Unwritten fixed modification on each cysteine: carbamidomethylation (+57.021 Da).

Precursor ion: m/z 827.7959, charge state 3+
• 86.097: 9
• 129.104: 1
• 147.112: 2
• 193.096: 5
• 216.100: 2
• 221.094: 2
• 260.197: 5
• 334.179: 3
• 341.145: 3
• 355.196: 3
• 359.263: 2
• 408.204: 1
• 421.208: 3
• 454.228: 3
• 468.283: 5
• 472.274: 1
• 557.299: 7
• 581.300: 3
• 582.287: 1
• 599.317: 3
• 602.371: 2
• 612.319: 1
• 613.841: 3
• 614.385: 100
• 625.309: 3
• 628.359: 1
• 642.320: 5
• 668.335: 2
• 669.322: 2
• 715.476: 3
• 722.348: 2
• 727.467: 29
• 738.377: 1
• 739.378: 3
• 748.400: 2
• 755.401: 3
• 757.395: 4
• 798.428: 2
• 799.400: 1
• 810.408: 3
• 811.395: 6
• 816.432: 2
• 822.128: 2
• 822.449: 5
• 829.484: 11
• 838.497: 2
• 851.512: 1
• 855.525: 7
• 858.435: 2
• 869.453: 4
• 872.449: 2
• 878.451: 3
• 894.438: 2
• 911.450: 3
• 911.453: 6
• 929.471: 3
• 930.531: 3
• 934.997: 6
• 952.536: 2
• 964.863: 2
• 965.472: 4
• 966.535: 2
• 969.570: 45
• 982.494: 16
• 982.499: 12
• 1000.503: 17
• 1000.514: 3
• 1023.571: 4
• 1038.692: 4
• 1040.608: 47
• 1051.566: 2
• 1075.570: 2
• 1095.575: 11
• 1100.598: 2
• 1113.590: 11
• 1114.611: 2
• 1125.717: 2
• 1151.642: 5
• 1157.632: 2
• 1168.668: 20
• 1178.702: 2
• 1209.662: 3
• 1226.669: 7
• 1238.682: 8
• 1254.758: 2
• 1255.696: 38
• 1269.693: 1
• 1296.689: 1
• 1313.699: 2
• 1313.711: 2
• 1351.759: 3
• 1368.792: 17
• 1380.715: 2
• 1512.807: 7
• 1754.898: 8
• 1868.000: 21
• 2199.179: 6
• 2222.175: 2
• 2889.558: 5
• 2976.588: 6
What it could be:
* QQTLQSAATAILSQANQLPSAVLK - confident, 99%
Modifications: none
Molecular formula: C107H185N31O36
Monoisotopic mass: 2480.3599 Da
Bond coverage: 15 of 23
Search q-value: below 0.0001
Protein match: Flagellin (fliC, A0A5E6Q6T3)
Protein positions: 448-471
Organism: Pseudomonas fluorescens
Measured neutral mass: 2480.366 Da
Labelled peaks: [(86.097, "L/I immonium"), (129.104, "y1-H2O"), (147.112, "y1"), (260.197, "y2"), (341.145, "b3-NH3"), (355.196, "PSAV internal"), (359.263, "y3"), (454.228, "b4-NH3"), (468.283, "PSAVL internal"), (581.300, "b5-H2O"), (582.287, "b5-NH3"), (599.317, "b5"), (614.385, "y6"), (628.359, "y12++"), (668.335, "b6-H2O"), (669.322, "b6-NH3"), (727.467, "y7"), (739.378, "b7-H2O"), (757.395, "b7"), (810.408, "b8-H2O"), (811.395, "b8-NH3"), (822.128, "precursor-NH3+++"), (838.497, "y8-NH3"), (855.525, "y8"), (911.453, "b9-H2O"), (929.471, "b9"), (952.536, "y9-NH3"), (969.570, "y9"), (982.494, "b10-H2O"), (1000.503, "b10"), (1023.571, "y10-NH3"), (1040.608, "y10"), (1095.575, "b11-H2O"), (1113.590, "b11"), (1151.642, "y11-NH3"), (1168.668, "y11"), (1209.662, "b12-NH3"), (1226.669, "b12"), (1238.682, "y12-NH3"), (1255.696, "y12"), (1296.689, "b13-NH3"), (1313.711, "b13"), (1351.759, "y13-NH3"), (1368.792, "y13"), (1512.807, "b15"), (1754.898, "b17"), (1868.000, "b18"), (2222.175, "b22")]

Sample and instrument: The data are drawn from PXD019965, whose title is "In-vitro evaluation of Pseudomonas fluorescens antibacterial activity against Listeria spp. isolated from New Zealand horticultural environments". Organism: Pseudomonas fluorescens. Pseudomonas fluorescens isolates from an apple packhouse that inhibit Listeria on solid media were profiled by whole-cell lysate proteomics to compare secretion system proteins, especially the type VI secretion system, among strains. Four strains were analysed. Cultures grown 24 h in BHI broth, pelleted; whole-cell lysates urea-denatured, cysteines alkylated with iodoacetamide, trypsin digested; nanoLC-MS/MS on TripleTOF 6600 with information-dependent acquisition, ProteinPilot search against UniProt P. fluorescens. Sample conditions: material: cells; medium: BHI broth; time: 24 h growth; extract: whole-cell lysate, tryptic digest. Digestion enzyme: trypsin. Mass spectrometer used: TripleTOF 6600.